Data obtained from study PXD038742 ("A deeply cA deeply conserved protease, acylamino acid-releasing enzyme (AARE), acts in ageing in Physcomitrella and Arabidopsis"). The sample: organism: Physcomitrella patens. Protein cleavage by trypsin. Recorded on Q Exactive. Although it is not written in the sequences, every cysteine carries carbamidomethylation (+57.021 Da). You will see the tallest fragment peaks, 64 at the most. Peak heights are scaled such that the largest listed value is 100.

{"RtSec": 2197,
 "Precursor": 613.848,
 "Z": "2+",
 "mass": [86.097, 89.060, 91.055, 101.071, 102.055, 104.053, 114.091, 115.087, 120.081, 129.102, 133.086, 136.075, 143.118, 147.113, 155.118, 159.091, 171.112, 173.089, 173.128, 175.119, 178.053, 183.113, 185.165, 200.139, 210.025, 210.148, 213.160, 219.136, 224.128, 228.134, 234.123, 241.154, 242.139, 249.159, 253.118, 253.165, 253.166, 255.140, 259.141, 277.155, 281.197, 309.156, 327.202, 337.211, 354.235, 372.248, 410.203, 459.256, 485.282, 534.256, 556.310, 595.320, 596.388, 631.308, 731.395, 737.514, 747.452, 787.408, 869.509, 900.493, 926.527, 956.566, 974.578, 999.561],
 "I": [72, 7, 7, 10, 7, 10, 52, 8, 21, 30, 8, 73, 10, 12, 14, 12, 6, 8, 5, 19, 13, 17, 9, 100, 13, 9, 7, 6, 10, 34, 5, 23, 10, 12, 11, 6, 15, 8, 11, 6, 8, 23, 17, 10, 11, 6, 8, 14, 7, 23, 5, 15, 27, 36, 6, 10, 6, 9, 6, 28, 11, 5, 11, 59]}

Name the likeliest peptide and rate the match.
1. NIVIRPPPSYA, 0.99

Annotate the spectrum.
200.139 a2 | 136.075 Imm-Y | 86.097 Imm-L/I | 999.561 y9 | 631.308 y6 | 228.134 b2 | 900.493 y8 | 596.388 b5 | 534.256 y5 | 327.202 b3 | 253.118 y2 | 974.578 b9 | 787.408 y7 | 185.165 int IV-CO | 213.160 int IV | 956.566 b9-H2O

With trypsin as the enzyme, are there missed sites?
Zero.

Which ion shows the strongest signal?
The peak at m/z 200.139 is a2: the first 2 residues (NI), charge 1+, minus CO.